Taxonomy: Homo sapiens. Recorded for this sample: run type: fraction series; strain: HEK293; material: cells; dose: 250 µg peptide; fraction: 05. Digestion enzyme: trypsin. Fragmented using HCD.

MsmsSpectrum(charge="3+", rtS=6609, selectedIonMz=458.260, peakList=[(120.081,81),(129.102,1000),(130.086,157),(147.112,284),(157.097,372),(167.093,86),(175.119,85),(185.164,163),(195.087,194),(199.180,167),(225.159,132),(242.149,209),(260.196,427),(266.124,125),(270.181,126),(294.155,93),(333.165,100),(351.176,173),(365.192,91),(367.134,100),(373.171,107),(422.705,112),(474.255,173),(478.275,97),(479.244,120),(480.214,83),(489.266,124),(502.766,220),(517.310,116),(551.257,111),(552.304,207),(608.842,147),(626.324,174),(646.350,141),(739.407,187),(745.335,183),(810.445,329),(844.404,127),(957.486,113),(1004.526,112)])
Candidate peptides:
- (carb)-ILVGHALHNDLK, secure
PTMs: carbamylation on the N-terminus
Molecular formula: C61H101N19O17
Bonds covered: 10 of 11
Protein's organism: Homo sapiens
Assignments:
147.11 y1
260.20 y2
489.27 y4
626.32 y5
739.41 y6
810.45 y7
474.26 y8^2
1004.53 y9
502.77 y9^2
552.30 y10^2
608.84 y11^2
157.10 b1
270.18 b2
130.09 y1-NH3
129.10 a1
167.09 int(GH-CO)
195.09 int(GH)
266.12 int(GHA)
294.16 int(VGH)
365.19 int(LHN)
367.13 int(HND)